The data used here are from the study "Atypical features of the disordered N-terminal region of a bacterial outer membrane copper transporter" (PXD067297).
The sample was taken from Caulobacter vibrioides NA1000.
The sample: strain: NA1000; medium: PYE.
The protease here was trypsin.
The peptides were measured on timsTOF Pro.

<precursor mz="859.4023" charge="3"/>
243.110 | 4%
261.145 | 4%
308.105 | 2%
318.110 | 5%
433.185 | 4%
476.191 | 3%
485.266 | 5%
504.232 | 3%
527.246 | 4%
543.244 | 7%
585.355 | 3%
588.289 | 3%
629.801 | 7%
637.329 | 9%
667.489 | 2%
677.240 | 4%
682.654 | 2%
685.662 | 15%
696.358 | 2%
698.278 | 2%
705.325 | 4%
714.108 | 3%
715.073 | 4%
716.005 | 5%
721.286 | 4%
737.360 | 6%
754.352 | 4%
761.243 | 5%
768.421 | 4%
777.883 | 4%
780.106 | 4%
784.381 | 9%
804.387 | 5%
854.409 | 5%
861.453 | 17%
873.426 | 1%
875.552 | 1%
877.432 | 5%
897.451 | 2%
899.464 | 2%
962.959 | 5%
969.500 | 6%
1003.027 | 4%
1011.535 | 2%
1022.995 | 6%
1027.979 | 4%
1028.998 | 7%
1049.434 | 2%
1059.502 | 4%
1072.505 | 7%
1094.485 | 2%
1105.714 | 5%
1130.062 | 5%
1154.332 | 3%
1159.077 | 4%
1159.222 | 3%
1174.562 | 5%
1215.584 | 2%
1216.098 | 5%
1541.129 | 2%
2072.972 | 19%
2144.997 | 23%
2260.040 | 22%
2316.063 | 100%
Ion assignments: 261.145 y2 | 318.110 internal MAD | 433.185 y4 | 485.266 b5 | 504.232 y5 | 527.246 internal PSDIN | 637.329 b12++ | 784.381 b8 | 877.432 b17++ | 897.451 b9 | 962.959 b19-NH3++ | 1027.979 b20-H2O++ | 1072.505 b21++ | 1174.562 b11 | 2072.972 b20 | 2316.063 b23
Sequence: DAGLKPSDINYVNAHGTSTMADGIE
Certainty: 0.90
Formula: C108H170N30O41S
Error: -0.4 ppm
Share of listed intensity explained: 44%
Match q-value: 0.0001
Protein match: 3-oxoacyl-[acyl-carrier-protein] synthase 2 (CCNA_01750, A0A0H3CA77)
Position in protein: 304-328
Taxon: Caulobacter vibrioides
Peptide ends: one end was not made by the enzyme
Order not shown by the fragments: D1-K5, P6-D8, N10-Y11, N13-T17, S18-M20, D22-G23, I24-E25